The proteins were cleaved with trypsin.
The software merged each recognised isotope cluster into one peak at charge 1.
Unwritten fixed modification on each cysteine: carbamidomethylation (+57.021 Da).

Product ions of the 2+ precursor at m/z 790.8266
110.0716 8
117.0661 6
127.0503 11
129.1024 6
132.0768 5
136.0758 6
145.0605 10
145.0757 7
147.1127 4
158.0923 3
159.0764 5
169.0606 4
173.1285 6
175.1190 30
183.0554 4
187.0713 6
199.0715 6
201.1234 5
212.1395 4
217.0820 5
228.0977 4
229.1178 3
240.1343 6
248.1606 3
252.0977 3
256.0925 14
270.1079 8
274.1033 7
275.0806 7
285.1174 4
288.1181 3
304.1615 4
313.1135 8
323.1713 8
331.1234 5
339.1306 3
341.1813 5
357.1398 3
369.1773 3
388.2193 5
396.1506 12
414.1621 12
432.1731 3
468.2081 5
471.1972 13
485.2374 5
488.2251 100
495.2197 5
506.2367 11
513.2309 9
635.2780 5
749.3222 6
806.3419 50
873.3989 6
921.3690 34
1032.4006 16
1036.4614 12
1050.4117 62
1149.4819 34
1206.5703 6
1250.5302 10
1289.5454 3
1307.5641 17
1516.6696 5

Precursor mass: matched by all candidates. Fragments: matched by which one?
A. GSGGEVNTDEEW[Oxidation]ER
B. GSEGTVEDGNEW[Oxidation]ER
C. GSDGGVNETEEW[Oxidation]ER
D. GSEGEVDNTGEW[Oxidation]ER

GSEGTVEDGNEW[Oxidation]ER, labeled B.

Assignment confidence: fairly high, 90%
Peak annotations:
117.0661,a(2)
127.0503,b(2)-H2O
145.0605,b(2)
158.0923,y(1)-NH3
159.0764,GT internal
169.0606,EG-H2O internal
173.1285,TV-CO internal
175.1190,y(1)
187.0713,EG internal
199.0715,SE-H2O internal
201.1234,TV internal
217.0820,SE internal
229.1178,VE internal
256.0925,b(3)-H2O
270.1079,EGT-H2O internal
274.1033,b(3)
288.1181,EGT internal
304.1615,y(2)
313.1135,b(4)-H2O
331.1234,b(4)
414.1621,b(5)-H2O
432.1731,b(5)
488.2251,y(3)-H2O
506.2367,y(3)
513.2309,b(6)-H2O
635.2780,y(4)
749.3222,y(5)
806.3419,y(6)
921.3690,y(7)
1032.4006,y(8)-H2O
1050.4117,y(8)
1149.4819,y(9)
1250.5302,y(10)
1289.5454,y(11)-H2O